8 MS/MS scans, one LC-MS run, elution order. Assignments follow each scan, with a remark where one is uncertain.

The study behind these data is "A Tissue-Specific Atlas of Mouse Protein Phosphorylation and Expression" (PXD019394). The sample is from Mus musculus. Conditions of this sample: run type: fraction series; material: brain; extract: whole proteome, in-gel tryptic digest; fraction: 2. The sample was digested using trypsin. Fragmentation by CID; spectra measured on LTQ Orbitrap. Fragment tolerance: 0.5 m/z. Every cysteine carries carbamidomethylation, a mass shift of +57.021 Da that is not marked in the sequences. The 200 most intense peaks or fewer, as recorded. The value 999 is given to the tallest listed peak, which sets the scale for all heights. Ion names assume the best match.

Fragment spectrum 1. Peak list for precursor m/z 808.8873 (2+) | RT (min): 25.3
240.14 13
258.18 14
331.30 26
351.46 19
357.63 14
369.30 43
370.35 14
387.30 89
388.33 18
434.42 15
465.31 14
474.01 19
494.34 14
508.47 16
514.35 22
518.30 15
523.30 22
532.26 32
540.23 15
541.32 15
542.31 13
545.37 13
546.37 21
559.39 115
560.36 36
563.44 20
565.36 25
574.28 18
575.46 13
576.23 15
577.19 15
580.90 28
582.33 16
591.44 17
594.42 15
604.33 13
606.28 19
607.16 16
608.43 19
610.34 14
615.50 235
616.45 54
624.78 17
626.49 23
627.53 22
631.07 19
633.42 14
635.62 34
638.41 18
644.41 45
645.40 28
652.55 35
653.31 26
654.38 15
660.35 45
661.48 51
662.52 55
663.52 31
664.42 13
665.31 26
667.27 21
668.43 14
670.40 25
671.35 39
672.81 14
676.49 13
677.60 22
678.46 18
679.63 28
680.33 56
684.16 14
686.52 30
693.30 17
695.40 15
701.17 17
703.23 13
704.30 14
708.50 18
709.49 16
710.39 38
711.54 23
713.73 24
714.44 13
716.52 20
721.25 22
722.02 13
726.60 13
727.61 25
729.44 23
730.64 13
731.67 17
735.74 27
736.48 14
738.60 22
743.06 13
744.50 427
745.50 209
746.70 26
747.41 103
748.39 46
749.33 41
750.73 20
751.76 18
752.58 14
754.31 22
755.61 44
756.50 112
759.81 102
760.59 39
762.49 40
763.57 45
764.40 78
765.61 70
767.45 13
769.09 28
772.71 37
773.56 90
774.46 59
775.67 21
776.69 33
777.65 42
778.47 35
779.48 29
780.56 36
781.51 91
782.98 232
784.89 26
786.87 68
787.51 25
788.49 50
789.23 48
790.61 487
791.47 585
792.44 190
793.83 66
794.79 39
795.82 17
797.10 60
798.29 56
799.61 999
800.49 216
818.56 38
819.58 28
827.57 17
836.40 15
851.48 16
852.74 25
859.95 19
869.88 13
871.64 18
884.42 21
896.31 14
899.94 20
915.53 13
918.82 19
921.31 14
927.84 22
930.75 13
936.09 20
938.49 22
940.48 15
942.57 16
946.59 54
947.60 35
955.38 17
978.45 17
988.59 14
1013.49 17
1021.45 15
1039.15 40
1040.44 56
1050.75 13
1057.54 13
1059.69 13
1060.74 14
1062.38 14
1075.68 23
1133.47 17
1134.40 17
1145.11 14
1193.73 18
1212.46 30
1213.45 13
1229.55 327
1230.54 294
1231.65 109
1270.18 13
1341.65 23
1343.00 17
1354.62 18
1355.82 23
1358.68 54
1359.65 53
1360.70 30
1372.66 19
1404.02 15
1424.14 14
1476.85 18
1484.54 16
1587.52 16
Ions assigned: 799.61 parent-H2O(2+), 1229.55 y12, 1230.54 y12 iso1, 615.50 y12(2+), 559.39 y5, 747.41 y7, 781.51 b7-NH3, 387.30 b3, 1040.44 b10-NH3, 946.59 y9, 1358.68 y13, 1359.65 y13 iso1, 748.39 y7 iso1, 660.35 y6, 369.30 b3-H2O, 818.56 y8, 560.36 y5 iso1, 947.60 y9 iso1, 331.30 y3, 670.40 b6, 729.44 y7-H2O, 1341.65 y13-NH3, 1075.68 y10, 938.49 b9-H2O, 523.30 b5-H2O, 388.33 b3 iso1, 370.35 b3-H2O iso1
Best candidate: EKEPGEQASTPMSPK with an M+1 precursor
Match confidence: very strong
Molecular formula: C67H110N18O26S; Calculated mass: 1614.7559 Da; Matched intensity: 31%; Bonds covered: 9 of 14; Source protein: Huntingtin (Htt, P42859)

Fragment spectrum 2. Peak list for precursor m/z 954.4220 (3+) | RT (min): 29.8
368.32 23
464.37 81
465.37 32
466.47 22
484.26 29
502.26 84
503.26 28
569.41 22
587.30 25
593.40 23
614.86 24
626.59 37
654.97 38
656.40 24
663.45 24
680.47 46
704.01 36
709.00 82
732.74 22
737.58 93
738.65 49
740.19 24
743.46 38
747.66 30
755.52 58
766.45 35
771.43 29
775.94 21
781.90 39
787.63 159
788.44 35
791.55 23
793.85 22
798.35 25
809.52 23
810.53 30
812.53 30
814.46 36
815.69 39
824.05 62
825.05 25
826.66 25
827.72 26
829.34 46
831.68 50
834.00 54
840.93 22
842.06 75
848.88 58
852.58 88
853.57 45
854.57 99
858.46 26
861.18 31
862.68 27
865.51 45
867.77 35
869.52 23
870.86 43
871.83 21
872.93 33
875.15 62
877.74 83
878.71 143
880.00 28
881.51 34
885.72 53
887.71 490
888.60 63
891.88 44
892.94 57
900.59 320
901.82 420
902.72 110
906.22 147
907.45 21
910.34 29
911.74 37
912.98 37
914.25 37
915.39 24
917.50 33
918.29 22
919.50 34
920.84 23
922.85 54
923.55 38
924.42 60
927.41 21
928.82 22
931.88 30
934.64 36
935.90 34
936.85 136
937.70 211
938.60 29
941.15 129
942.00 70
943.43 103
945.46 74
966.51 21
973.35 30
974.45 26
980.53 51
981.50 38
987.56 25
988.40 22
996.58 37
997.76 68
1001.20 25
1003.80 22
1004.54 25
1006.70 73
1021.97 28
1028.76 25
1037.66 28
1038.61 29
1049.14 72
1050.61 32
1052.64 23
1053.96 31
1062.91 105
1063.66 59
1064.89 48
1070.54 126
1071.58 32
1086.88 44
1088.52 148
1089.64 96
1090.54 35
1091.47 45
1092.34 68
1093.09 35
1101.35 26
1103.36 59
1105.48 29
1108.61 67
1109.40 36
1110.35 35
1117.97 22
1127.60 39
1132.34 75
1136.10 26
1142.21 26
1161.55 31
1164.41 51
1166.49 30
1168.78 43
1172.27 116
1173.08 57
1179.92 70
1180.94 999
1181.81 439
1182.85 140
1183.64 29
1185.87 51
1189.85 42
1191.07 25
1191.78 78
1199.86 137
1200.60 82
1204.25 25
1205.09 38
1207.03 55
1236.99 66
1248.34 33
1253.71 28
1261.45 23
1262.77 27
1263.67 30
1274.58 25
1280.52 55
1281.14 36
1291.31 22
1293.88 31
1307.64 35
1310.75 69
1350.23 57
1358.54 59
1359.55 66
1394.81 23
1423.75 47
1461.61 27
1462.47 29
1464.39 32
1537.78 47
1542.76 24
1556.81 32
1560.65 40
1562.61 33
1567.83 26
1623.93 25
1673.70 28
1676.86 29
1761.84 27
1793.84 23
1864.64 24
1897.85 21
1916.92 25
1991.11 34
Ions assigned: 1180.94 y23(2+), 887.71 y17(2+), 787.63 y23(3+), 1088.52 b11, 878.71 y17-H2O(2+), 1199.86 b24(2+), 1070.54 b11-H2O, 1062.91 b21(2+), 1089.64 b11 iso1, 737.58 y7, 852.58 y8, 502.26 b5, 877.74 b18(2+), 464.37 y4, 1108.61 y10, 980.53 y9, 738.65 y7 iso1, 680.47 y6, 853.57 y8 iso1, 981.50 y9 iso1, 1307.64 y12, 1071.58 b11-H2O iso1, 465.37 y4 iso1, 1676.86 y16, 503.26 b5 iso1
Best candidate: EGDAEPPPHSAPPASNQAQQN(deam)GSEPGYK
Match confidence: strong
Molecular formula: C120H177N35O47; Calculated mass: 2860.2536 Da; Mass error: -3.3 ppm; Matched intensity: 28%; Bonds covered: 10 of 27; Source protein: NAC-alpha domain-containing protein 1 (Nacad, Q5SWP3)

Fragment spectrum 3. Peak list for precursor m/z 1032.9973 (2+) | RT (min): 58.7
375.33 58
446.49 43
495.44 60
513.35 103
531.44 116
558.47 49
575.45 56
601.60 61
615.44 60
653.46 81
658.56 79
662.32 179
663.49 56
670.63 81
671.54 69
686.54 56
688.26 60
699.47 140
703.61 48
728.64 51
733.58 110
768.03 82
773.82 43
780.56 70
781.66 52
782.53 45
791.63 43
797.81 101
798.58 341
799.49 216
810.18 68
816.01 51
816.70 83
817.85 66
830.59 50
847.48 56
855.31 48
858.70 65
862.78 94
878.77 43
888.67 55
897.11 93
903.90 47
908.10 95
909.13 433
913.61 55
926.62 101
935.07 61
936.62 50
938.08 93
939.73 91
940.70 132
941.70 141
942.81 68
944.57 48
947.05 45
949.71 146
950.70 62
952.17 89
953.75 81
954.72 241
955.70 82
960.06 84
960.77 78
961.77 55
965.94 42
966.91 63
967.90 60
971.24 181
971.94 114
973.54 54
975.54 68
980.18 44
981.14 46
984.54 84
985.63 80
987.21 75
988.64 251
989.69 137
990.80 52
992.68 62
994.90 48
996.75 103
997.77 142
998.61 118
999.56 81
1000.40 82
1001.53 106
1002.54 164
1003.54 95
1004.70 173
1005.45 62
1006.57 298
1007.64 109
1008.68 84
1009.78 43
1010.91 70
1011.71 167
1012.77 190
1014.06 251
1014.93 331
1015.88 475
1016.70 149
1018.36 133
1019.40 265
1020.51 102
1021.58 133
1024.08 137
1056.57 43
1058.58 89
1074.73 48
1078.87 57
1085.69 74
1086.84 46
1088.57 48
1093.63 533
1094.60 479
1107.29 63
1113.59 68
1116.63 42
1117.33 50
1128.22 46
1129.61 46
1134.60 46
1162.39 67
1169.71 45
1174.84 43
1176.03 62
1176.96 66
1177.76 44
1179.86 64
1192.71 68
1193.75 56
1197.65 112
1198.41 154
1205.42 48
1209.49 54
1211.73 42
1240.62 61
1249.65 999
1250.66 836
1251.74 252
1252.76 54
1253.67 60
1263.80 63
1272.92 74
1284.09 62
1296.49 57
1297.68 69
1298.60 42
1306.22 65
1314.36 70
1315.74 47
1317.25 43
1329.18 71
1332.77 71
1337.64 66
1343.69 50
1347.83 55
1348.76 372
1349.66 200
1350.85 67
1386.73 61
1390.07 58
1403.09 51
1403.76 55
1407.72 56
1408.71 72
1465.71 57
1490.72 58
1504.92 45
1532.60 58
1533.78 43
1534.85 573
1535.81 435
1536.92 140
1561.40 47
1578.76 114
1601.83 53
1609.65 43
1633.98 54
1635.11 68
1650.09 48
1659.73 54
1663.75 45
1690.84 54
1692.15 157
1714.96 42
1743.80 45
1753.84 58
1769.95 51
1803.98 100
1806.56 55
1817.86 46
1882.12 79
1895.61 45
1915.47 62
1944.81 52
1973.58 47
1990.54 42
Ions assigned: 1249.65 y13, 1250.66 y13 iso1, 1534.85 y15, 1093.63 y11, 1535.81 y15 iso1, 1348.76 y14, 798.58 b8-H2O, 1006.57 y10, 1349.66 y14 iso1, 662.32 y6, 1004.70 y20(2+), 699.47 b7-H2O, 1024.08 parent-H2O(2+), 531.44 b6, 733.58 y7, 1007.64 y10 iso1, 513.35 b6-H2O, 1803.98 b19, 768.03 y15(2+), 1332.77 b14, 1635.11 y16 iso1, 1192.71 y12, 1386.73 b15-NH3, 375.33 y3, 1490.72 b16, 1193.75 y12 iso1, 663.49 y6 iso1, 575.45 y5, 1403.76 b15, 1633.98 y16, 1601.83 b17-H2O, 1315.74 b14-NH3, 446.49 y4, 1116.63 b12
Best candidate: GTN(deam)TGVWVGVSGSEASEALSR
Match confidence: moderate

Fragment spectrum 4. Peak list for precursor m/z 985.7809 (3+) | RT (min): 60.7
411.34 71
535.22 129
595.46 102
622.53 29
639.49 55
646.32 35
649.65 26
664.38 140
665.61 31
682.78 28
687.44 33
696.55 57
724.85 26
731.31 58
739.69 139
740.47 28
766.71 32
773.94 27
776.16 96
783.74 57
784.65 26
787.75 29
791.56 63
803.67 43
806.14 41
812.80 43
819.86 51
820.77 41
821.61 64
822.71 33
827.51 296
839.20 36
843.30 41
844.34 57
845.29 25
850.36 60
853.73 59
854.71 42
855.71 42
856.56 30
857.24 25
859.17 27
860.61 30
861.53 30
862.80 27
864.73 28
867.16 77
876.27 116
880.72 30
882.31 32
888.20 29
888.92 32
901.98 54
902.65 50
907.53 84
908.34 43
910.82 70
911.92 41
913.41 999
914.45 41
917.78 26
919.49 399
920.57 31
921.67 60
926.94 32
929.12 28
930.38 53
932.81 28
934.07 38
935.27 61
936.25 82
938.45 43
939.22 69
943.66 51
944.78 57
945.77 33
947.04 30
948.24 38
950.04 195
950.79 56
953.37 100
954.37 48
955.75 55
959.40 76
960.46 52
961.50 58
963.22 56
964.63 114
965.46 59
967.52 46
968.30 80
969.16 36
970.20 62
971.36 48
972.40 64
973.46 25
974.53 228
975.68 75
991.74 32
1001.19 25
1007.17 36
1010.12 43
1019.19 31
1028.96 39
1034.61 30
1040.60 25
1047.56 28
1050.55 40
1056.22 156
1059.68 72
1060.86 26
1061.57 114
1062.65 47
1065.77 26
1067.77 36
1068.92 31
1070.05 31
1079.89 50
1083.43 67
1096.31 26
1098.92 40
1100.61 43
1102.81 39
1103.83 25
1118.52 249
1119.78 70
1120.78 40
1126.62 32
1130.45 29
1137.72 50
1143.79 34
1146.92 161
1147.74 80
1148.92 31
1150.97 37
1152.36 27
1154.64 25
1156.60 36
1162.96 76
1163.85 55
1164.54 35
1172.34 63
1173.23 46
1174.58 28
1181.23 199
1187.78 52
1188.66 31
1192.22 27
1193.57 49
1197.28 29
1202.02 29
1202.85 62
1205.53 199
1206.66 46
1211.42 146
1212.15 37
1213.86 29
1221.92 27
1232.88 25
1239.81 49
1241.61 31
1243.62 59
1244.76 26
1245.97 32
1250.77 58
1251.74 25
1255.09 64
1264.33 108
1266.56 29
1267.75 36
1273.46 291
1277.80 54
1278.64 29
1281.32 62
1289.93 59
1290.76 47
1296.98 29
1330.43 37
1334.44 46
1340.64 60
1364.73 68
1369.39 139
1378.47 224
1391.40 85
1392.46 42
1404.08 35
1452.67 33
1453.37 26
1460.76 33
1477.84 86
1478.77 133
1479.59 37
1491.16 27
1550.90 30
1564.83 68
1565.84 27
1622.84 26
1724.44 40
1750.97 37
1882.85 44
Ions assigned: 919.49 b18(2+) or b9, 827.51 y7, 1273.46 y24(2+), 1118.52 y10, 974.53 y8, 1378.47 y26(2+), 1205.53 y11, 1181.23 y22(2+), 1146.92 b22(2+), 1056.22 b21-H2O(2+), 1211.42 b23(2+), 664.38 y6, 739.69 b14(2+), 1369.39 y26-H2O(2+), 1478.77 y14, 535.22 y5, 876.27 b17(2+), 1061.57 y9, 1264.33 y24-H2O(2+), 595.46 b6, 1477.84 b14, 1391.40 y13, 975.68 y8 iso1, 411.34 b4, 1364.73 b13, 1564.83 b15, 791.56 b8, 1250.77 b12, 1062.65 y9 iso1, 1206.66 y11 iso1, 1392.46 y13 iso1, 1479.59 y14 iso1, 1750.97 b17, 1034.61 b10, 1565.84 b15 iso1, 1251.74 b12 iso1
Best candidate: TVPLPSPVQDSENLSGESGSFYEGTDDK
Match confidence: very strong
Molecular formula: C126H191N31O51; Calculated mass: 2954.3305 Da; Mass error: -3.3 ppm; Matched intensity: 36%; Bonds covered: 16 of 27; Source protein: Microtubule-associated protein 2 (Map2, P20357); Specificity: one end was not made by the enzyme

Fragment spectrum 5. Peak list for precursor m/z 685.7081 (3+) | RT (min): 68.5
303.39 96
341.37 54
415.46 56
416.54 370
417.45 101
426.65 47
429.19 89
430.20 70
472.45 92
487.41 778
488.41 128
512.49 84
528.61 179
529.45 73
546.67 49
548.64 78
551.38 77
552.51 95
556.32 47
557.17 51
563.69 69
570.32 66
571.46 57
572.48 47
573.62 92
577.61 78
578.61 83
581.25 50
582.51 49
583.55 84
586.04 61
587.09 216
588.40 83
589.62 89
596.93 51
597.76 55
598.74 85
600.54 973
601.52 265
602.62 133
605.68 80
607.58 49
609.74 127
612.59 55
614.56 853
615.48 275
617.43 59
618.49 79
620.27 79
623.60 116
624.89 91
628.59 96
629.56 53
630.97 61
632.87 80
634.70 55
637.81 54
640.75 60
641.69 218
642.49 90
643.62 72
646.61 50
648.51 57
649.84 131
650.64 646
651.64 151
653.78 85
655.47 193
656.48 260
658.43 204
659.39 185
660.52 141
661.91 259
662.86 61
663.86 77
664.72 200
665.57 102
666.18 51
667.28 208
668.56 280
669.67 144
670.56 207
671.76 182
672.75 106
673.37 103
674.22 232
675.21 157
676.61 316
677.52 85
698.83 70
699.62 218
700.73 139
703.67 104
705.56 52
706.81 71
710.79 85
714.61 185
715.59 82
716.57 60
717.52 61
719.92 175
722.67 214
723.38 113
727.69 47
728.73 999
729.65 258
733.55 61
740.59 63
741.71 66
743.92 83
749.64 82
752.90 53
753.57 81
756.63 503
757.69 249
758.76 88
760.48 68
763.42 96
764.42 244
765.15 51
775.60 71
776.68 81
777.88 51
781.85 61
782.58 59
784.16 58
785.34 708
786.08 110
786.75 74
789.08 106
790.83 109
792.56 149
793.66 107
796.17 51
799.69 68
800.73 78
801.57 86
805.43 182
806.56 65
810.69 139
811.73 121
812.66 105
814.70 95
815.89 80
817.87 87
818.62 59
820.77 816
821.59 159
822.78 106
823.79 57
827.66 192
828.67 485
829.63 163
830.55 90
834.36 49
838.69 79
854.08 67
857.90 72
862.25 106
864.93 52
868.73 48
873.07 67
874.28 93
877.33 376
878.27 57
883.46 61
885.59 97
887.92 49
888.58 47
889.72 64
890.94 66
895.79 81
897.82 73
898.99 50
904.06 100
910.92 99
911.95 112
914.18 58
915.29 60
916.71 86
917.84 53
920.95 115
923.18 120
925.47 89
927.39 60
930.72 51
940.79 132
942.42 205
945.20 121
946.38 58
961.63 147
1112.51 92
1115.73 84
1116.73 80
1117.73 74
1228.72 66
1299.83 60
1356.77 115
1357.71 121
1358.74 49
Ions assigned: 728.73 b15(2+), 600.54 y5, 614.56 y12(2+), 820.77 b17(2+), 487.41 y4, 785.34 b16(2+), 650.64 b13(2+), 756.63 y7, 828.67 b8, 877.33 b18(2+), 416.54 y3, 601.52 y5 iso1, 757.69 y7 iso1, 699.62 y6, 658.43 b6, 827.66 y8, 528.61 y10(2+), 829.63 b8 iso1, 940.79 y9, 488.41 y4 iso1, 1357.71 b14 iso1, 1356.77 b14, 417.45 y3 iso1, 885.59 b9, 303.39 y2, 1115.73 b11, 1228.72 b12, 1299.83 b13, 582.51 y5-H2O
Best candidate: VIESTQGLGN(deam)DLAGVLALQR
Match confidence: moderate
Lower-ranked matches: VIESTQ(deam)GLGNDLAGVLALQR - very weak
Localization is not certain.
Source protein: Spectrin beta chain (Sptbn2, Q68FG2)

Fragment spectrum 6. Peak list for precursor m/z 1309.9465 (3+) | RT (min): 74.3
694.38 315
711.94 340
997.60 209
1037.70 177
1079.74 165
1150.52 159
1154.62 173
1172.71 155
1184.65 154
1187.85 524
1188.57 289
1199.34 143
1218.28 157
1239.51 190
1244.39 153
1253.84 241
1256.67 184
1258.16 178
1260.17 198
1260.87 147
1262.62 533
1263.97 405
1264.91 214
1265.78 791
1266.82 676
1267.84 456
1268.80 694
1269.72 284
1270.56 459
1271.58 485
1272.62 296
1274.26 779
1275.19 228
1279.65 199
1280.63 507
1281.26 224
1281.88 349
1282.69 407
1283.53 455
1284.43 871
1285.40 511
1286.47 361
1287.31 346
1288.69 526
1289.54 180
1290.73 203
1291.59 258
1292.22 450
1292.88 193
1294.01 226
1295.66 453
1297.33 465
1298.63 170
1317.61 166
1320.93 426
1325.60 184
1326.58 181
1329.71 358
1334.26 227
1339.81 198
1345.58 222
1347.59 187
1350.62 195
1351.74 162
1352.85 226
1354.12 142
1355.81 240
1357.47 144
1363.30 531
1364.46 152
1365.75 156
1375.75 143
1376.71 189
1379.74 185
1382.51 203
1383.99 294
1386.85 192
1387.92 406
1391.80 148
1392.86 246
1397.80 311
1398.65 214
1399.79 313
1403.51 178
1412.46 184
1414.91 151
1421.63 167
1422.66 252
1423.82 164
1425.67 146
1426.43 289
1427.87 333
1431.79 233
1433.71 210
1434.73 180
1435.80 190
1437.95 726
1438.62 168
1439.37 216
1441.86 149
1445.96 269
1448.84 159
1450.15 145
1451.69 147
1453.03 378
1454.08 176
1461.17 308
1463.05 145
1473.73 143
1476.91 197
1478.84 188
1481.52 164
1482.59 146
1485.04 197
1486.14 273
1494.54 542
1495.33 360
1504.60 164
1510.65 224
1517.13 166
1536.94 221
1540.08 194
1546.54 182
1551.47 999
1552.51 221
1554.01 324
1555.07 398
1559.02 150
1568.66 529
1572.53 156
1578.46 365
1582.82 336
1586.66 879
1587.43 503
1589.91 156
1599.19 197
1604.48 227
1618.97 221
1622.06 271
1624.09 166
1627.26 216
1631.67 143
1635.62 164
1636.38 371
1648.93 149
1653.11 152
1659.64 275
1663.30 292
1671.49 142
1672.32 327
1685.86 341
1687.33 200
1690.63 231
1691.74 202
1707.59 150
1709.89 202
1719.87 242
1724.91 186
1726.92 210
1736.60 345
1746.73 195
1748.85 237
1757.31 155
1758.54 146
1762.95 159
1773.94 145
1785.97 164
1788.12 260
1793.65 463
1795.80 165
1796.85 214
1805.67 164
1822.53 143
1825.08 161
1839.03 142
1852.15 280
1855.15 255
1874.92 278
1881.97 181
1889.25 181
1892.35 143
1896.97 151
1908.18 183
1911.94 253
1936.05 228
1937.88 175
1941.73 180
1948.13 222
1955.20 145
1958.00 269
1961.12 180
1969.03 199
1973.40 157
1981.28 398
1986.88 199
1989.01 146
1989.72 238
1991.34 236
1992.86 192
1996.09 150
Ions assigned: 1551.47 y31(2+) or y17, 1586.66 y32(2+), 1265.78 y26(2+), 1437.95 y29(2+), 1494.54 y30(2+), 1187.85 y25(2+), 1793.65 y36(2+), 1387.92 y28(2+), 1636.38 y33(2+), 1736.60 y35(2+), 694.38 y8, 1422.66 y16, 1253.84 b23(2+), 1325.60 y15, 1326.58 y15 iso1, 1154.62 b11, 1423.82 y16 iso1
Best candidate: NDINEAVALLTN(deam)ERPGLDYGGYEPMDSGGPSPGPGGGPR
Match confidence: very weak

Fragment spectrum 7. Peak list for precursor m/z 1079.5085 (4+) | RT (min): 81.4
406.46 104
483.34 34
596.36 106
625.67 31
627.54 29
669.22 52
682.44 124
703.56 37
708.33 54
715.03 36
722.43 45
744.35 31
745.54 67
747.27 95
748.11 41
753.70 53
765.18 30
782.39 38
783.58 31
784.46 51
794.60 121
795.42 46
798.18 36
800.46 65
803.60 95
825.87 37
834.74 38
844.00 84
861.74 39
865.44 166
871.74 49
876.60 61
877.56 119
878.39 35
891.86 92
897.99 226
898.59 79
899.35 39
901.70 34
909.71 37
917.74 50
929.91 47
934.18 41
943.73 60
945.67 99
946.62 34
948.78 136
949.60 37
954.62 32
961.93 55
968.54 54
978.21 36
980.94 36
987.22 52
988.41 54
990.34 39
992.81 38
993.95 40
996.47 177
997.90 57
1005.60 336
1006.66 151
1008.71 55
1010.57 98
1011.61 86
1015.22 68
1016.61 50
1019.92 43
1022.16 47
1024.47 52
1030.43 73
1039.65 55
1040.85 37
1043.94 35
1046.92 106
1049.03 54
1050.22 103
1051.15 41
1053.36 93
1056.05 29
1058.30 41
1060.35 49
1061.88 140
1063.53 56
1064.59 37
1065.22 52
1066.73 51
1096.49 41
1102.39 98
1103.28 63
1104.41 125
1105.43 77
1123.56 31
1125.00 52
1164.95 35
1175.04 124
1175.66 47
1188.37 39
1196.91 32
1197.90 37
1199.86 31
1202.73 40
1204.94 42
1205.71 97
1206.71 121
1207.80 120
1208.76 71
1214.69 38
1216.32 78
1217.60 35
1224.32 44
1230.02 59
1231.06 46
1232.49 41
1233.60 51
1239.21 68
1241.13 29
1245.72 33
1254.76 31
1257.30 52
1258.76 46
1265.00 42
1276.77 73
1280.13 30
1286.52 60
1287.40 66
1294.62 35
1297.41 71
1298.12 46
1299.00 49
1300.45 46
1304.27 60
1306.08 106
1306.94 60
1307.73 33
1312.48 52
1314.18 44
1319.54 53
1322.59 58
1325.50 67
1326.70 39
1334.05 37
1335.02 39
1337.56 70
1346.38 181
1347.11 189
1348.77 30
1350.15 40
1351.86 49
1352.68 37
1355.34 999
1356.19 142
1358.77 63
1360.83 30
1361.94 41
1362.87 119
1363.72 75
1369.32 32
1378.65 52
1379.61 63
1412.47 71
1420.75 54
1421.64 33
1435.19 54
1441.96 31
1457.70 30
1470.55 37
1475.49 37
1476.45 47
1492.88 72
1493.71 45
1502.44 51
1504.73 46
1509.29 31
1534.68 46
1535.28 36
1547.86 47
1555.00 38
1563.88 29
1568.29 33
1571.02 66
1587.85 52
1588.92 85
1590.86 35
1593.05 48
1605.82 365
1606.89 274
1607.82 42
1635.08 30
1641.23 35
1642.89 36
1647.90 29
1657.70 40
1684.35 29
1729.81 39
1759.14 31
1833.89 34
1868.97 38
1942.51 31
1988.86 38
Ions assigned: nothing assigned
Best candidate: not identified

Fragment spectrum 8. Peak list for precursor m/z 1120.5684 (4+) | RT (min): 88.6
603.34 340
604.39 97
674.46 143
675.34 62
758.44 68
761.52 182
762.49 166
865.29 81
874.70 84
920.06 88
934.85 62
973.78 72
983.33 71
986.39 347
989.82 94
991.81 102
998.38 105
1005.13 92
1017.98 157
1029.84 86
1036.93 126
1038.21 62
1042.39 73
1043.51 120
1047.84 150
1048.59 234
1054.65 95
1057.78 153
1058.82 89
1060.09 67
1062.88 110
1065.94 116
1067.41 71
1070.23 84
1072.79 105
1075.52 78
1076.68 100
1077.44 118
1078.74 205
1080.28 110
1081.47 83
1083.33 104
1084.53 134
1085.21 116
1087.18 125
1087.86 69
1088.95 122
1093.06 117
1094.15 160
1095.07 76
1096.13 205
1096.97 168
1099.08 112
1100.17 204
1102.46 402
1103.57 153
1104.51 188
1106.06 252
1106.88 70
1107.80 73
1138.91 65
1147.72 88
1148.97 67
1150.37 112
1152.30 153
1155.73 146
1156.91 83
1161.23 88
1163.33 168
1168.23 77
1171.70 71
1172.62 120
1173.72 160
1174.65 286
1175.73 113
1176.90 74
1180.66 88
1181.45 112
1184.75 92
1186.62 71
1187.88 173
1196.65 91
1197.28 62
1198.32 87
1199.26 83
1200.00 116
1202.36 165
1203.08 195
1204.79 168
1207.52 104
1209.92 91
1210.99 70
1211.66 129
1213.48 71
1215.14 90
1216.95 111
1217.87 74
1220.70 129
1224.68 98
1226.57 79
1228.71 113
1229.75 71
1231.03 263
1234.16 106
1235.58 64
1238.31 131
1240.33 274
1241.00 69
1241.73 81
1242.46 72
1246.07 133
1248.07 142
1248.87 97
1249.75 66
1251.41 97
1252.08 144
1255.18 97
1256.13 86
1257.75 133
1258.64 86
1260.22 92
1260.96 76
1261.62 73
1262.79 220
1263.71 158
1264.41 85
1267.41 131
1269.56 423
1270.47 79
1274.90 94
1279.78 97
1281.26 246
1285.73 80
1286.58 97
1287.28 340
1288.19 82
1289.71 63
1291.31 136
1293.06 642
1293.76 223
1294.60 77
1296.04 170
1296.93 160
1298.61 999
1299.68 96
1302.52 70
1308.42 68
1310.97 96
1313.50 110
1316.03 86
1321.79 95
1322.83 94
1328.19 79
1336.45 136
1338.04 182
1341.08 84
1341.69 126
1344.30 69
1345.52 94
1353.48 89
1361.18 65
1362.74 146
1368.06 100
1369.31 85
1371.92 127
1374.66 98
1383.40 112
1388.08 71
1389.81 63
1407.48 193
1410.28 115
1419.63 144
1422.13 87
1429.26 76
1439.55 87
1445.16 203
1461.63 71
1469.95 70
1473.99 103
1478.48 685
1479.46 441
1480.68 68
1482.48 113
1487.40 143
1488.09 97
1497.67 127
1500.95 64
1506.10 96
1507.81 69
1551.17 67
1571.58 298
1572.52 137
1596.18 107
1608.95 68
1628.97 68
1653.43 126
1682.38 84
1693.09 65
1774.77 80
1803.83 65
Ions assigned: 1478.48 b26(2+), 1293.06 b34(3+), 1102.46 b28(3+), 603.34 y6, 1571.58 b27(2+), 1174.65 y12, 761.52 y8, 674.46 y7, 1336.45 b23(2+), 1175.73 y12 iso1, 1482.48 y27(2+), 1080.28 y20(2+), 604.39 y6 iso1, 1171.70 b10, 758.44 b13(2+), 675.34 y7 iso1
Best candidate: AQLKPMEFILSQEDLTTVFQTLHGNIWYGQDLSAPSSANK with an M+1 precursor
Match confidence: weak
Lower-ranked matches: AQ(deam)LKPMEFILSQEDLTTVFQTLHGNIWYGQDLSAPSSANK - very weak; AQLKPMEFILSQ(deam)EDLTTVFQTLHGNIWYGQDLSAPSSANK - very weak
Deamidation and a 13C precursor both add about 1 Da.